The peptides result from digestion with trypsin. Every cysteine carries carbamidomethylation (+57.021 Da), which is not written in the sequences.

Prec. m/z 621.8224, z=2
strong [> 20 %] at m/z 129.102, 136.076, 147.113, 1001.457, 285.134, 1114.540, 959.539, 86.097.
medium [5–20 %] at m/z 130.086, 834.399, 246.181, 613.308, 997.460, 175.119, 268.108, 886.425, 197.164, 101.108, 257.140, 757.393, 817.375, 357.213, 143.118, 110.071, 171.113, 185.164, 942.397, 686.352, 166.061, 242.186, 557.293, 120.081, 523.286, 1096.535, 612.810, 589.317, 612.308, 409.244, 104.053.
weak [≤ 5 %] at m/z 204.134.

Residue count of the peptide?
Peptide length = 10 residues.

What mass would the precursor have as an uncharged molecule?
1241.630 Da, found by subtracting 1.00728 from the m/z and multiplying the difference by 2.

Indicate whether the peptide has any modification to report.
None.

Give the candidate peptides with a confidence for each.
KIADENYYVK
Reliability: probable

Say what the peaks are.
86.097	Imm-L/I
101.108	a1
129.102	y1-H2O
130.086	y1-NH3
136.076	Imm-Y
147.113	y1
242.186	b2
246.181	y2
409.244	y3
557.293	b5
612.810	precursor-H2O^2+
613.308	precursor-NH3^2+
686.352	y5
817.375	b7-NH3
834.399	b7
997.460	b8
1001.457	y8
1096.535	b9
1114.540	y9